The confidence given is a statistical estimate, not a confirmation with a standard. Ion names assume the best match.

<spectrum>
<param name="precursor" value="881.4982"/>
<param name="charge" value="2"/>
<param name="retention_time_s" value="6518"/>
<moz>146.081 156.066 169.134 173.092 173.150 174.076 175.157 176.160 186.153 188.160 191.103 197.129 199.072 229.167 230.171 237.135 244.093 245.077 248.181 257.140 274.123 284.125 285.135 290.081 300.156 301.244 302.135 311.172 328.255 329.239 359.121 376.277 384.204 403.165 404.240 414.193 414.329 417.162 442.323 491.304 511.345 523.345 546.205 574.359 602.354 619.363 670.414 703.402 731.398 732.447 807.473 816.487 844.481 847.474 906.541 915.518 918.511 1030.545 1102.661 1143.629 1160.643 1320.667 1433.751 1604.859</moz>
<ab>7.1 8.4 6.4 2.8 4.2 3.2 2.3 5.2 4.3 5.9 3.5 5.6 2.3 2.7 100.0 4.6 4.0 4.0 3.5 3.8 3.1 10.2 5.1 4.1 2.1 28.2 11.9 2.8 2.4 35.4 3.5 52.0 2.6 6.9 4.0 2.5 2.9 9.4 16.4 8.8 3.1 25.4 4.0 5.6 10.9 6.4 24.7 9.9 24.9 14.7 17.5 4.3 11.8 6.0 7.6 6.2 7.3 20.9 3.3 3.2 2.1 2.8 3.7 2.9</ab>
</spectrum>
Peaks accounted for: y1 at 376.277, y2 at 491.304, y3 at 619.363, y4 at 732.447, y5 at 847.474, y6 at 918.511, y8 at 1160.643, y9 at 1320.667, y10 at 1433.751, b1 at 329.239, b2 at 442.323, b3 at 602.354, b4 at 731.398, b5 at 844.481, b6 at 915.518, b7 at 1030.545, b8 at 1143.629, a1 at 301.244, a2 at 414.329, a3 at 574.359, a4 at 703.402, a5 at 816.487, internal QD at 244.093, internal LC[Carbamidomethyl] at 274.123, internal C[Carbamidomethyl]E at 290.081, internal LAD at 300.156, internal LC[Carbamidomethyl]E at 403.165, whole tag at 230.171
Suggested sequence: [TMT6plex]-VLC[Carbamidomethyl]ELADLQDK[TMT6plex]
Match confidence: confident
PTMs: a TMT 6/10/11-plex tag on the N-terminus, carbamidomethylation on C3 and a TMT 6/10/11-plex tag on K11; Elemental formula: C71[13C]8H134N16[15N]2O24S; Mass error: +4.0 ppm; Matched intensity: 65%; Bonds covered: 10 of 10; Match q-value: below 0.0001; Protein: T-complex protein 1 subunit alpha (Tcp1, P11983); Residues: 74-84; Order not shown by the fragments: none

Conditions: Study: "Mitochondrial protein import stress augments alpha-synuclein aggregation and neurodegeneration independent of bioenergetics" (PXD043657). The sample was prepared from Mus musculus. Sample details: material: spinal cord, Triton X-100 insoluble fraction; extract: 0.5% Triton X-100 insoluble fraction. Enzyme: trypsin. The mass spectrometer used for acquisition was Orbitrap Fusion Lumos.